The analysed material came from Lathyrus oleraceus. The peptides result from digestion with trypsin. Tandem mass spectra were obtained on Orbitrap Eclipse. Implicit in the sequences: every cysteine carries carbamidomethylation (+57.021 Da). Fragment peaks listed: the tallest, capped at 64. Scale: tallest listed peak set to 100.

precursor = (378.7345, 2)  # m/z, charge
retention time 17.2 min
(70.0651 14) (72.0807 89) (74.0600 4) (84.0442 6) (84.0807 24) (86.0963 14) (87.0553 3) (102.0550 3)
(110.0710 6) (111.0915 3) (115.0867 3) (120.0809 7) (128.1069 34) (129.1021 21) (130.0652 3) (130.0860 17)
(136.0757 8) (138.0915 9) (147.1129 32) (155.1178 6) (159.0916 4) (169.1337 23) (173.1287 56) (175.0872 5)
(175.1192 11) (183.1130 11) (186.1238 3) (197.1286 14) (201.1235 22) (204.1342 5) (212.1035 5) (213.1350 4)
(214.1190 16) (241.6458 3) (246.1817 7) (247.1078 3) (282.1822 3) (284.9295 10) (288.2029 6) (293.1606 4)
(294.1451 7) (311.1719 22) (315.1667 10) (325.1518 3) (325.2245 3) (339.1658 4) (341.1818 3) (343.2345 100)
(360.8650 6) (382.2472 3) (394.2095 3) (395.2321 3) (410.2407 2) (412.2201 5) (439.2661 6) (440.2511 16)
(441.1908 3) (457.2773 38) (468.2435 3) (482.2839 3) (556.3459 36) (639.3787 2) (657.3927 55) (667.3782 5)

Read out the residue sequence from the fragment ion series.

Precursor m/z 378.7345 at 2+ works out to 755.454 Da neutral mass.

y-ion series, C-terminus onward, starting at 19.018 (water plus a proton):
y1 147.1129: +128.0951 = K
y2 246.1817: +99.0688 = V
y3 343.2345: +97.0528 = P
y4 457.2773: +114.0428 = N
y5 556.3459: +99.0686 = V
y6 657.3927: +101.0468 = T
Remainder from the last y ion to MH+: 99.07 = V

Sequence matched: VTVNPVK (theoretical mass 755.454 Da).

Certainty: 99%
Peak identities:
ion	m/z
immonium P	70.0651
immonium V	72.0807
immonium T	74.0600
immonium K-NH3	84.0807
immonium N	87.0553
y1-H2O	129.1021
y1-NH3	130.0860
y1	147.1129
int(PV-CO)	169.1337
a2	173.1287
b2-H2O	183.1130
int(VN-CO)	186.1238
int(PV)	197.1286
b2	201.1235
int(NP)	212.1035
int(VN)	214.1190
y2	246.1817
b3-H2O	282.1822
int(VNP)	311.1719
int(TVN)	315.1667
y3-H2O	325.2245
y3	343.2345
int(VNPV)	410.2407
int(TVNP)	412.2201
y4-H2O	439.2661
y4-NH3	440.2511
y4	457.2773
y5	556.3459
y6-H2O	639.3787
y6	657.3927